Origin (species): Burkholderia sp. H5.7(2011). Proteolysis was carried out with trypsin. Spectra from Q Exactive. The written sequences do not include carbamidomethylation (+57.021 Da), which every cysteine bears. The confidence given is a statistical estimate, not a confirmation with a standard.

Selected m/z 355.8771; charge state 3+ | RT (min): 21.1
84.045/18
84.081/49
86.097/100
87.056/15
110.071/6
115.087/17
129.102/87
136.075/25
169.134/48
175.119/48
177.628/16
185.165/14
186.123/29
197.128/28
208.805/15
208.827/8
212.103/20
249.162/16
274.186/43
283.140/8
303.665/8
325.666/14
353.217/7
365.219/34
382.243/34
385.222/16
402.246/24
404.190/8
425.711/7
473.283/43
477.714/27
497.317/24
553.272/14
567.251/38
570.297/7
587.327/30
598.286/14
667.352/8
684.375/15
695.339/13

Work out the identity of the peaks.
imm. Q-NH3 84.045, imm. K-NH3 84.081, imm. N 87.056, y1 175.119, b2 186.123, y2 274.186, int PNA 283.140, b4-NH3 365.219, b4 382.243, y3-NH3 385.222, y3 402.246, y4 473.283, y5-NH3 570.297, y5 587.327, y6-NH3 667.352, y6 684.375

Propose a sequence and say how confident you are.
GKPVPNAQVR
Confidence: almost certain, 99%

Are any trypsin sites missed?
The peptide contains none.